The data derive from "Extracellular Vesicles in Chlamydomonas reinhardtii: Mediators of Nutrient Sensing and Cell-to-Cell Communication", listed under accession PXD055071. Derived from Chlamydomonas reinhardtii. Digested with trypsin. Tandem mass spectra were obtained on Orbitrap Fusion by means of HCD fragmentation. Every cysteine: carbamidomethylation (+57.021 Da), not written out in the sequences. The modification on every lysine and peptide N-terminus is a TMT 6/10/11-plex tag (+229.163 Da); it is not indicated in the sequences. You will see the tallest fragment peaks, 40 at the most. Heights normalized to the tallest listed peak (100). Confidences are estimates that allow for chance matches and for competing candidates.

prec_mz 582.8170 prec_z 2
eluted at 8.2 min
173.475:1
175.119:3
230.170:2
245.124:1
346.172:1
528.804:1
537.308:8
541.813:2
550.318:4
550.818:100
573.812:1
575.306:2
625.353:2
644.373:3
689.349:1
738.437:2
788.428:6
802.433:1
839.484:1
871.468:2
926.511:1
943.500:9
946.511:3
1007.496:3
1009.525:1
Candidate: M[Oxidation]GSPALTSR
Probability: 0.90
Molecular formula: C45[13C]4H86N13[15N]O16S | Precursor error: +2.0 ppm | Protein's organism: Chlamydomonas reinhardtii | Precursor neutral mass: 1163.619 Da | Residues whose order the peaks leave open: G2-S3, P4-A5, T7-S8
What each peak is: 175.119: y1; 230.170: cleaved tag; 245.124: y2-NH3; 346.172: y3-NH3; 550.818: precursor-CH4SO(2+); 573.812: precursor-H2O(2+); 625.353: b5-CH4SO; 644.373: y6; 689.349: b5; 738.437: b6-CH4SO; 788.428: y8; 802.433: b6; 839.484: b7-CH4SO; 926.511: b8-CH4SO